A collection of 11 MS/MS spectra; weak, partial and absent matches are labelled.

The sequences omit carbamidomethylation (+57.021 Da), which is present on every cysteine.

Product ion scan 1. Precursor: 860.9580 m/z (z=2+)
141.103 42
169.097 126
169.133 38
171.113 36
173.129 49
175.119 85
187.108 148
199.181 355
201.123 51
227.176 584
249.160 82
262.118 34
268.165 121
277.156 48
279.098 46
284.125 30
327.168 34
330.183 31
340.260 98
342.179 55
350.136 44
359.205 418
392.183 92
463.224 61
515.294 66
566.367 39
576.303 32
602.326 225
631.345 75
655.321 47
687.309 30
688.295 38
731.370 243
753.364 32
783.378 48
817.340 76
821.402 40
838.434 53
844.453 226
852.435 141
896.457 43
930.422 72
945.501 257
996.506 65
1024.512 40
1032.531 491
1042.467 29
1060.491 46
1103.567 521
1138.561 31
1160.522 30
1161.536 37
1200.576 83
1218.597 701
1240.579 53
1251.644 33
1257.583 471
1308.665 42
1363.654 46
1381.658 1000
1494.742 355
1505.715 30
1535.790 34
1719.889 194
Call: no confident match

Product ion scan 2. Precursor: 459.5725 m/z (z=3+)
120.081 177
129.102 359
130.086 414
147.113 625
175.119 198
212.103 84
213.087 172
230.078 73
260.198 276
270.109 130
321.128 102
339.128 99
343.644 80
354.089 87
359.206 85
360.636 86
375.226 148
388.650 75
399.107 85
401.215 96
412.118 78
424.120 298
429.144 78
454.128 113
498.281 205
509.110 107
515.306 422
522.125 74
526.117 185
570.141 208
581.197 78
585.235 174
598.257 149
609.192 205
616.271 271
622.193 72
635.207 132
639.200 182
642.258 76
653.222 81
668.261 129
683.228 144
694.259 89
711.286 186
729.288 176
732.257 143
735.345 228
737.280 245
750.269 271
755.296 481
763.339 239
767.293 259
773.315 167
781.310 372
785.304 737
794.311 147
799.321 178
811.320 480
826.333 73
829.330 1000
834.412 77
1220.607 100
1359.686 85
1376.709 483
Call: RGN(+0.98)EASFVPSRR
Assignment confidence: 70%
Alternative assignments: something unlisted, 30%
Peaks accounted for:
175.119: y1+
515.306: y4+
1220.607: y11+
616.271: b6+
763.339: b7+
498.281: y4-NH3+
598.257: b6-H2O+
735.345: a7+
1376.709: p+
120.081: imm F

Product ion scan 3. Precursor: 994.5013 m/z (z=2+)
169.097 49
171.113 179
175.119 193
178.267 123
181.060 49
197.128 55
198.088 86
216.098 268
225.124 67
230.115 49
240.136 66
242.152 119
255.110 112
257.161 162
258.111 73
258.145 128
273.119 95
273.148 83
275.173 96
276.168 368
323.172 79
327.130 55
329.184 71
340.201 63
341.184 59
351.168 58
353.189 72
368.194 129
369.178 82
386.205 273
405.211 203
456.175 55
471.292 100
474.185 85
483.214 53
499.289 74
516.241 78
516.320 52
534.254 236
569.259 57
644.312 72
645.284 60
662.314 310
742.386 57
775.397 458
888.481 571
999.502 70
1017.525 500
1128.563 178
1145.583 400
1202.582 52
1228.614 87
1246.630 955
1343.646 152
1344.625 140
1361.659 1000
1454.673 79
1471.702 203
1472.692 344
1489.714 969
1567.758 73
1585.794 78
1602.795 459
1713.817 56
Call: LGSQLQDTQELLQEETR
Assignment confidence: 99%
Alternative assignments: none found
Peaks accounted for:
175.119: y1+
276.168: y2+
405.211: y3+
534.254: y4+
662.314: y5+
775.397: y6+
888.481: y7+
1017.525: y8+
1145.583: y9+
1246.630: y10+
1361.659: y11+
1489.714: y12+
1602.795: y13+
171.113: b2+
258.145: b3+
386.205: b4+
499.289: b5+
516.241: y4-H2O+
645.284: y5-NH3+
1128.563: y9-NH3+
1228.614: y10-H2O+
1343.646: y11-H2O+
1344.625: y11-NH3+
1471.702: y12-H2O+
1472.692: y12-NH3+
240.136: b3-H2O+
368.194: b4-H2O+
369.178: b4-NH3+
471.292: a5+
198.088: int(SQ-H2O)
216.098: int(SQ)
230.115: int(TQ)
242.152: int(QL)
255.110: int(GSQ-H2O)
258.111: int(QE)
273.119: int(GSQ)
329.184: int(SQL)
474.185: int(DTQE)

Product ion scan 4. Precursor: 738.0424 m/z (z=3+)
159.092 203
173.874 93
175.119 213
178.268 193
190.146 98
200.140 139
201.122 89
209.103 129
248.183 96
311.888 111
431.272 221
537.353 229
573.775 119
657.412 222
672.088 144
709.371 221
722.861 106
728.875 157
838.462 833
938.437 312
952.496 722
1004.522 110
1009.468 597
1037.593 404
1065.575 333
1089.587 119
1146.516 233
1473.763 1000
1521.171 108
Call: RAPVIWDNIHANDYDQKR at M+1
Assignment confidence: 99%
Alternative assignments: none found
Peaks accounted for:
175.119: y1+
431.272: y3+
709.371: y5+
938.437: y7+
1009.468: y8+
1146.516: y9+
573.775: y9++
537.353: b5+
838.462: b7+
952.496: b8+
1065.575: b9+
1037.593: a9+
209.103: int(HA)
159.092: imm W

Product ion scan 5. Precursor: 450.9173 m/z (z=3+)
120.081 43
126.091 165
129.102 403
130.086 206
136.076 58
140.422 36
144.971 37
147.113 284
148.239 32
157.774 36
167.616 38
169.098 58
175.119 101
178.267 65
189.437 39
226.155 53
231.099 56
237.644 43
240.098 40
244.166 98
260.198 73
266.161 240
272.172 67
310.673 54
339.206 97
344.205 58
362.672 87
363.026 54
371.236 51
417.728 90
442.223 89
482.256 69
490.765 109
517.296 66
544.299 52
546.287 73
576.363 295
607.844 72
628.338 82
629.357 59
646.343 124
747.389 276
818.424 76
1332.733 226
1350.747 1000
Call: HKPK(+42.01)ATEEQLK
Assignment confidence: 85%
Alternative assignments: something unlisted, 15%
Peaks accounted for:
147.113: y1+
260.198: y2+
517.296: y4+
646.343: y5+
747.389: y6+
818.424: y7+
266.161: b2+
417.728: b7++
482.256: b8++
546.287: b9++
129.102: y1-H2O+
130.086: y1-NH3+
628.338: y5-H2O+
344.205: b6-H2O++
1350.747: p+
339.206: int(PK(+42.01)A)
126.091: imm K(ac)-NH3

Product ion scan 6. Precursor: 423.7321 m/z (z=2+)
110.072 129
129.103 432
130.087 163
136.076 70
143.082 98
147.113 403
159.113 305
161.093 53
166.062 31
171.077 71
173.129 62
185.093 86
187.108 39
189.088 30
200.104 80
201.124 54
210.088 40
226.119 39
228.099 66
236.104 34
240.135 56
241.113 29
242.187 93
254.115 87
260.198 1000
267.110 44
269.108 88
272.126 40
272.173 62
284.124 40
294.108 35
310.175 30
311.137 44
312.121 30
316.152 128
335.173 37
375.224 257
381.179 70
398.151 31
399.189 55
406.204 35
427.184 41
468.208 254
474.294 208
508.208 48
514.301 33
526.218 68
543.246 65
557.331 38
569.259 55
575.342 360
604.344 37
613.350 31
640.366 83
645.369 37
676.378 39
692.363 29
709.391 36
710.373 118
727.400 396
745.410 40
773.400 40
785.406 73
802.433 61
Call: TST(-18.01)TVDLK
Assignment confidence: 80%
Alternative assignments: TS(-18.01)TTVDLK, 5%; something unlisted, 15%
The site of the modification is ambiguous.
Peaks accounted for for the leading candidate:
147.113: y1+
260.198: y2+
375.224: y3+
474.294: y4+
575.342: y5+
745.410: y7+
189.088: b2+
272.126: b3+
129.103: y1-H2O+
130.087: y1-NH3+
242.187: y2-H2O+
557.331: y5-H2O+
640.366: y6-H2O+
727.400: y7-H2O+
171.077: b2-H2O+
254.115: b3-H2O+
569.259: b6-H2O+
161.093: a2+
173.129: int(TV-CO)
185.093: int(T(-18.01)T)
201.124: int(TV)
316.152: int(TVD)
399.189: int(T(-18.01)TVD)

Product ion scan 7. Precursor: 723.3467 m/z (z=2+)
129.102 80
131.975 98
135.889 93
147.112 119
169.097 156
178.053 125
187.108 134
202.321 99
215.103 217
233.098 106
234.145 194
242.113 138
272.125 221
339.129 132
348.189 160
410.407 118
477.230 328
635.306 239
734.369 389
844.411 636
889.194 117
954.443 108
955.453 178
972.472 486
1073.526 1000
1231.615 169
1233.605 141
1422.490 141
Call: none found

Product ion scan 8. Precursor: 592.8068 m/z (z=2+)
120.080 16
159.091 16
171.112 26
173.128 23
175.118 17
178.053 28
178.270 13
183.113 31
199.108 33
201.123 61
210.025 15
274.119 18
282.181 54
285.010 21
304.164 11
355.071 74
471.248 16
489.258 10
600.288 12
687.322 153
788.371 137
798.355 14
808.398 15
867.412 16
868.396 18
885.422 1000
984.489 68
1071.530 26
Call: LSVPTSE(-18.01)WQR
Assignment confidence: 75%
Alternative assignments: LSVPTS(-18.01)EWQR, 10%
The site of the modification is ambiguous.
Peaks accounted for for the leading candidate:
175.118: y1+
489.258: y3+
600.288: y4+
687.322: y5+
788.371: y6+
885.422: y7+
984.489: y8+
1071.530: y9+
201.123: b2+
471.248: y3-H2O+
867.412: y7-H2O+
868.396: y7-NH3+
183.113: b2-H2O+
282.181: b3-H2O+
173.128: a2+
171.112: int(PT-CO)
199.108: int(PT)
159.091: imm W

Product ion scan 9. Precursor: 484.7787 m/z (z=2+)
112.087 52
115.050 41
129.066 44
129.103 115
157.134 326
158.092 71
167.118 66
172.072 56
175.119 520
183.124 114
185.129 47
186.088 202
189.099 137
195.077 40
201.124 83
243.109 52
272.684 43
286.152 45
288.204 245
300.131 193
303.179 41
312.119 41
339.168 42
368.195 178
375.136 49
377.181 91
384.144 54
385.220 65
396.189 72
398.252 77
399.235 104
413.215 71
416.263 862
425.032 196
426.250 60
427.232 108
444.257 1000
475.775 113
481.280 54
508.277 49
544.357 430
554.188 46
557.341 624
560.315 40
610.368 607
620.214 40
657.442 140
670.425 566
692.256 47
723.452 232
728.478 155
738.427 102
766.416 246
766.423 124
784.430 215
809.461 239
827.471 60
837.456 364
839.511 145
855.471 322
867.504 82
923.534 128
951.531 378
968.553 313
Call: EE(-18.01)AIKQLR
Assignment confidence: 60%
Alternative assignments: E(-18.01)EAIKQLR, 25%
The site of the modification is ambiguous.
Peaks accounted for for the leading candidate:
175.119: y1+
288.204: y2+
416.263: y3+
544.357: y4+
272.684: y4++
657.442: y5+
728.478: y6+
839.511: y7+
312.119: b3+
158.092: y1-NH3+
398.252: y3-H2O+
399.235: y3-NH3+
475.775: p-H2O++
968.553: p+
112.087: imm R-NH3

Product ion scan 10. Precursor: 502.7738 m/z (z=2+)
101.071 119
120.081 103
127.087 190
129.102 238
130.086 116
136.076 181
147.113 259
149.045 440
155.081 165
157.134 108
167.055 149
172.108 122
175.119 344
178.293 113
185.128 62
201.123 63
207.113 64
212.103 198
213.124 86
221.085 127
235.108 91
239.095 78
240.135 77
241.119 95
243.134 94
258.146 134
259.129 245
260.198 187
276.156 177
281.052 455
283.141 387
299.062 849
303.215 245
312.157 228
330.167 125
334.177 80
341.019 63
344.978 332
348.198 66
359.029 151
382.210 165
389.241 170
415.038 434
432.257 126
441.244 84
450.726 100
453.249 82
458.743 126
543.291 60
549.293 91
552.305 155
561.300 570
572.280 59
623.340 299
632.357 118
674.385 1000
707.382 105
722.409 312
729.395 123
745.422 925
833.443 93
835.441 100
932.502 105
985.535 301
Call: (+26.02)-AGQVAYLEK
Assignment confidence: 90%
Alternative assignments: none found
Peaks accounted for:
147.113: y1+
276.156: y2+
389.241: y3+
552.305: y4+
623.340: y5+
722.409: y6+
155.081: b2+
283.141: b3+
382.210: b4+
453.249: b5+
729.395: b7+
129.102: y1-H2O+
130.086: y1-NH3+
258.146: y2-H2O+
259.129: y2-NH3+
833.443: y7-NH3+
127.087: a2+
334.177: int(VAY)
101.071: imm Q
136.076: imm Y

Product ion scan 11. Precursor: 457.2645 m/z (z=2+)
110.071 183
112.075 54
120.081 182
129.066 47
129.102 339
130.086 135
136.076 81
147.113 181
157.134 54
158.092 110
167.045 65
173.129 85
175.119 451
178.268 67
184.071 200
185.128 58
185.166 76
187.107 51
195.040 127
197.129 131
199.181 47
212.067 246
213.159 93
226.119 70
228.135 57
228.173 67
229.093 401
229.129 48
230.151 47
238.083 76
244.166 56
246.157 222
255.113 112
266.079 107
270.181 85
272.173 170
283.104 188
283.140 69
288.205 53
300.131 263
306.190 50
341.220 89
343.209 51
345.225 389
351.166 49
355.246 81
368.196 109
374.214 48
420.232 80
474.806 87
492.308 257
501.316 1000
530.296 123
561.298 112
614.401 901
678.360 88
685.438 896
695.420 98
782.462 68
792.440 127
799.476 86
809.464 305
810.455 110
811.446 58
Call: NNALK(+27.99)VAR
Assignment confidence: 90%
Alternative assignments: none found
Peaks accounted for:
175.119: y1+
246.157: y2+
345.225: y3+
501.316: y4+
614.401: y5+
685.438: y6+
799.476: y7+
229.093: b2+
300.131: b3+
158.092: y1-NH3+
229.129: y2-NH3+
212.067: b2-NH3+
283.104: b3-NH3+
157.134: int(AL-CO)
185.128: int(AL)
270.181: int(LK(+27.99))
341.220: int(ALK(+27.99))

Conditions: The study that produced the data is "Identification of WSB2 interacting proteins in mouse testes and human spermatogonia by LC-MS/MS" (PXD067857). Species in the dataset: Homo sapiens and Mus musculus. Anti-WSB2 or IgG immunoprecipitation with Protein A Dynabeads, SDS elution, SDS-PAGE, in-gel reduction, alkylation and trypsin digestion, C18 StageTip cleanup; Orbitrap Fusion Lumos HCD, label-free quantification. Digested with trypsin. Data acquired on Orbitrap Fusion Lumos. Processing: isotope clusters collapsed and converted to charge 1; other peaks left as measured.